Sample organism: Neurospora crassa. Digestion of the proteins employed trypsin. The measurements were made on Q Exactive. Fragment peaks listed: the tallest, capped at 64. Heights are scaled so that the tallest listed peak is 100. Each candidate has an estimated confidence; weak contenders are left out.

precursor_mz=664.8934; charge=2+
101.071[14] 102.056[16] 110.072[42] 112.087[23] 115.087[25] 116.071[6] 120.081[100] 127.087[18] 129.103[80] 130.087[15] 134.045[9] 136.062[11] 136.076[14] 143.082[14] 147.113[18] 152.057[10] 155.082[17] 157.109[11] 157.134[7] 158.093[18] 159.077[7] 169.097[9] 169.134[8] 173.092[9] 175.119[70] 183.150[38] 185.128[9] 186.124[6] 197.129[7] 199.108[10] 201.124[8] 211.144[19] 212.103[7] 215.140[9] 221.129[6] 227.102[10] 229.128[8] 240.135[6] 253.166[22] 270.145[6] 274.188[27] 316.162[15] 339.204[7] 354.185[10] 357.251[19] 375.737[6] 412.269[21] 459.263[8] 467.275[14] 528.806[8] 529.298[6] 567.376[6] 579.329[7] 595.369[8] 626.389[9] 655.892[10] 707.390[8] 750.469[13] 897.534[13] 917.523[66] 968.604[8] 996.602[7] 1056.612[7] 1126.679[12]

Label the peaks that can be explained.
  175.119 y1 +R
  579.329 y5
  707.390 y6 +Q
  917.523 y8 +PL
  459.263 y8^2
  143.082 b2 +AA
  412.269 b4 +LR
  750.469 b7 +PLQ
  375.737 b7^2
  897.534 b8 +F
  996.602 b9 +V
  157.109 y1-H2O
  158.093 y1-NH3
  229.128 y2-NH3
  316.162 y3-NH3
  1056.612 y9-NH3
  528.806 y9-NH3^2
  115.087 a2
  968.604 a9
  655.892 precursor-H2O^2
  339.204 int(PLQ)
  101.071 imm(Q)
  112.087 imm(R-NH3)
  120.081 imm(F)

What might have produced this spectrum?
AALRPLQFVSAR (0.99)

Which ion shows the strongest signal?
That peak, m/z 120.081, is imm(F): the immonium ion of phenylalanine.

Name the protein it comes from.
Small ribosomal subunit protein eS7 (crp-15, O43105), residues 42 to 53.

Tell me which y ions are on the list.
y1, y5, y6 and y8.

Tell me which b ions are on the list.
b2, b4, b7, b8 and b9.